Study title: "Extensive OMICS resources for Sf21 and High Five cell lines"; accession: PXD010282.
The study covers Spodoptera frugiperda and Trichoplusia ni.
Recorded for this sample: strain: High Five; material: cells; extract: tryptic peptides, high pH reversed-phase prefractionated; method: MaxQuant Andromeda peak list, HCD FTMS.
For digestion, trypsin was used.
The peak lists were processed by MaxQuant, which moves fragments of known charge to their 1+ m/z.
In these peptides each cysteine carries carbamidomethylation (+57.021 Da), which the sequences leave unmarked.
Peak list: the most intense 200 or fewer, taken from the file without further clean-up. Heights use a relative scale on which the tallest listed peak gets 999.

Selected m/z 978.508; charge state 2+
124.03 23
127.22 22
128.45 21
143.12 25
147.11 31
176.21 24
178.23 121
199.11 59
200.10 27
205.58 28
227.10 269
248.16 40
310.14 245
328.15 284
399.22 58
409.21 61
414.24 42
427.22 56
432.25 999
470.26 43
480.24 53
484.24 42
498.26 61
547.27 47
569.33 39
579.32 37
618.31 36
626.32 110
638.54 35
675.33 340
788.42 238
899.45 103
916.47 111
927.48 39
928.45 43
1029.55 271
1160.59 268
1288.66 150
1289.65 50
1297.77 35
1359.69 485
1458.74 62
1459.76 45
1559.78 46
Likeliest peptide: GLPETVAQMLQIGADPSTK
Conf.: firm, 99%
Chemical formula: C84H142N22O29S; Share of listed intensity explained: 85%; Cleavages seen: 13 of 18; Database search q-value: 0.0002; From protein: RNA helicase (LOC113493794, A0A7E5VHD5); Location: 466-484; Observed mass: 1955.001 Da; Order taken from the database: G1-T5, P16-S17
Interpreted peaks:
- 147.11: y1
- 248.16: y2
- 432.25: y4
- 547.27: y5
- 618.31: y6
- 675.33: y7
- 788.42: y8
- 916.47: y9
- 1029.55: y10
- 1160.59: y11
- 1288.66: y12
- 1359.69: y13
- 498.26: b5
- 414.24: y4-H2O
- 899.45: y9-NH3
- 480.24: b5-H2O
- 579.32: b6-H2O
- 143.12: a2
- 470.26: a5
- 199.11: internal PE-CO
- 200.10: internal AQ
- 227.10: internal PE
- 310.14: internal PET-H2O
- 328.15: internal PET
- 427.22: internal PETV
- 626.32: internal PETVAQ